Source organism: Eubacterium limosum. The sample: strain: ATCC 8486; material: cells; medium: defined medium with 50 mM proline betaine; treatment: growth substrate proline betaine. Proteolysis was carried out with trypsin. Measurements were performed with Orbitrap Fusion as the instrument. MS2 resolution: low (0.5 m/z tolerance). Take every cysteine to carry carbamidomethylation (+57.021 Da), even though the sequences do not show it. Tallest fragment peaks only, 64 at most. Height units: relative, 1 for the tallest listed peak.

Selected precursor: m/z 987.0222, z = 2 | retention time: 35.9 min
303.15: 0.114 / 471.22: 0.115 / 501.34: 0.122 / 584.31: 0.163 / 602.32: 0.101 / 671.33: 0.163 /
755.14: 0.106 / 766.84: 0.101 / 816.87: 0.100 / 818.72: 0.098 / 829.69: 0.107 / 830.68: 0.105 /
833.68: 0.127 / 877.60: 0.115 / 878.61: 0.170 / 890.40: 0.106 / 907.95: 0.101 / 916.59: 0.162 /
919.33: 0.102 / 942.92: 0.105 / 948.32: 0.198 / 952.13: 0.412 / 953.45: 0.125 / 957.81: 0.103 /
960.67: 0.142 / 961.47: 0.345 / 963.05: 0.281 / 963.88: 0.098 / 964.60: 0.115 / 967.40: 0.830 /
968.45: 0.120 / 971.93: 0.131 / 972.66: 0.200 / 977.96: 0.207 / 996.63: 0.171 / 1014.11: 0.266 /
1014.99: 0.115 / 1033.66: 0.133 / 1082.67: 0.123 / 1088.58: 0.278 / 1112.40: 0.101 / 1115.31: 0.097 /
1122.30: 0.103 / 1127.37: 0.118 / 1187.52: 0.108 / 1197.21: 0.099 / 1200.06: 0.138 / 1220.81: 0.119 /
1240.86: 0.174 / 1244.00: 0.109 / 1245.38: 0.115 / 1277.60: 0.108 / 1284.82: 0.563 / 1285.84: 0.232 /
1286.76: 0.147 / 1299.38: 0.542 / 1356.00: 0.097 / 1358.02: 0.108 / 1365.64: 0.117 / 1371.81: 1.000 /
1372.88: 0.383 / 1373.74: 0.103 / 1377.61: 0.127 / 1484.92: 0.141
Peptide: GCIGTISPVTASVAEEILR (confident)
Modified residues: only the fixed ones; Formula: C84H145N23O29S; Theoretical neutral mass: 1972.0299 Da; Cleavages seen: 7 of 18; Measured neutral mass: 1972.030 Da; Order not fixed by the main ion series: G1-C2, I3-T5, P8-V9, T10-A11, V13-R19
Peak identities: 829.69 is y7, 916.59 is y8, 1088.58 is y10, 1284.82 is y12, 1371.81 is y13, 1484.92 is y14, 878.61 is y17^2, 602.32 is b6, 471.22 is b5-H2O, 584.31 is b6-H2O, 671.33 is b7-H2O, 303.15 is a3, 977.96 is prec-H2O^2, 1285.84 is y12 M+1, 1372.88 is y13 M+1